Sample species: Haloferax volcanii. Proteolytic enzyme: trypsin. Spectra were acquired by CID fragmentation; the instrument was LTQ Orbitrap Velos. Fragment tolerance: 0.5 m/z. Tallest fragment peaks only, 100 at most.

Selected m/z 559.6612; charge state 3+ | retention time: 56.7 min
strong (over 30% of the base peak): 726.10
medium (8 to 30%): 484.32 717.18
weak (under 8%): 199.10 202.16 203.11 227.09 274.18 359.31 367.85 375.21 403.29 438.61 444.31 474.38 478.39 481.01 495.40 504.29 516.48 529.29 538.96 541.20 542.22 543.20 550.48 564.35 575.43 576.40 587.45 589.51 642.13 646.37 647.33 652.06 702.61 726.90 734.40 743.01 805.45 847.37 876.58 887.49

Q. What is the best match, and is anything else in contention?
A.
1. IIPAPQGLGLAAAETVR - near certain, 99%

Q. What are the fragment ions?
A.
m/z 199.10: a2
m/z 227.09: b2
m/z 274.18: y2
m/z 375.21: y3
m/z 474.38: b5-H2O
m/z 481.01: b10^2
m/z 504.29: y4
m/z 516.48: b11^2
m/z 575.43: y5
m/z 576.40: y5 M+1
m/z 587.45: b13^2
m/z 646.37: y6
m/z 647.33: y6 M+1
m/z 652.06: b14^2
m/z 702.61: b15^2
m/z 717.18: y15-H2O^2
m/z 726.10: y15^2
m/z 743.01: b16-H2O^2
m/z 887.49: y9

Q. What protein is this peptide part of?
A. Small ribosomal subunit protein uS5 (rps5, A0A8T5BXG0), residues 144 to 160; the same sequence is also encoded elsewhere (other genes: 1).

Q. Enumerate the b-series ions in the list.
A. b2, b10, b11, b13, b14 and b15.